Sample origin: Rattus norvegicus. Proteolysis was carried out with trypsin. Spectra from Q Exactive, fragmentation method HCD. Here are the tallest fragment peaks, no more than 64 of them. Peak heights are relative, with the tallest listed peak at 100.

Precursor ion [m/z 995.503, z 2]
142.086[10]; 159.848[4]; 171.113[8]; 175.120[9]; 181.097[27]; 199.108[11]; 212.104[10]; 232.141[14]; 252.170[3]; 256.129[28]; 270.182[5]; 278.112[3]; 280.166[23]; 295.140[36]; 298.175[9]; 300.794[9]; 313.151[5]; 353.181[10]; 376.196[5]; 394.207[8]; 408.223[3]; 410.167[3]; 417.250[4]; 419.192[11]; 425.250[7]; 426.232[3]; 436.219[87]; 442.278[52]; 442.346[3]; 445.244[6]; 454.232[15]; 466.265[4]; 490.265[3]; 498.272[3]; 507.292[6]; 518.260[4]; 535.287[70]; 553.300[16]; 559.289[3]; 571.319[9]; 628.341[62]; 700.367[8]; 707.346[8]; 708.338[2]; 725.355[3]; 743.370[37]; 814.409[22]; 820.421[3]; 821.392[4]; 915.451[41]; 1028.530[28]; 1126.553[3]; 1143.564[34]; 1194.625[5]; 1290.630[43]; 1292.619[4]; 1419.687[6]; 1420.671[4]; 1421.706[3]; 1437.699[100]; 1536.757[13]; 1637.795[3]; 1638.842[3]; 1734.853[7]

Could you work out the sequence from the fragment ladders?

Given a precursor m/z of 995.503 and a charge of 2+, the neutral mass equals 1988.991 Da.

y series | from C-terminus | start H2O + H+ (19.018):
y1 175.120: +156.102 = R
y2 232.141: +57.021 = G
y4 442.278: +210.137 = a gap (could be L/I + P, in either order)
y5 571.319: +129.041 = E
y6 628.341: +57.022 = G
y7 743.370: +115.029 = D
y8 814.409: +71.039 = A
y9 915.451: +101.042 = T
y10 1028.530: +113.079 = L/I
y11 1143.564: +115.034 = D
y12 1290.630: +147.066 = F
y13 1437.699: +147.069 = F
y14 1536.757: +99.058 = V
y16 1734.853: +198.096 = a gap (could be P + T, in either order)
Subtract the last y ion from the whole peptide (MH+): 255.15 = residues not identified by this step

Beginning at a proton (1.007), read the b ions from the N-terminus:
b1 142.086: +141.079 = V with the terminal +42.01
b2 256.129: +114.043 = N
b3 353.181: +97.052 = P
b4 454.232: +101.051 = T
b5 553.300: +99.068 = V
b6 700.367: +147.067 = F
b? 1419.687: +719.320 = residues not identified by this step

Reading, N- to C-terminus: [+42.0106]-VNPTVFFDLTADGE<210.137>GR (unresolved stretches are given as masses). Mass does not tell L from I, so L stands for either.

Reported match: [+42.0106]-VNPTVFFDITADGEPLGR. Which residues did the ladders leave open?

210.137: PL, 210.137 by calculation
Peptide mass: 1988.984 Da (calculated).

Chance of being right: 0.99
Fragment matches:
175.120,y1
232.141,y2
442.278,y4
571.319,y5
628.341,y6
743.370,y7
814.409,y8
915.451,y9
1028.530,y10
1143.564,y11
1290.630,y12
1437.699,y13
1536.757,y14
1734.853,y16
142.086,b1
256.129,b2
353.181,b3
454.232,b4
553.300,b5
700.367,b6
1419.687,b13
425.250,y4-NH3
725.355,y7-H2O
1126.553,y11-NH3
1420.671,y13-NH3
436.219,b4-H2O
535.287,b5-H2O
426.232,a4
171.113,LG internal
181.097,PT-H2O internal
199.108,PT internal
212.104,NP internal
280.166,PTV-H2O internal
295.140,NPT-H2O internal
298.175,PTV internal
313.151,NPT internal
445.244,PTVF internal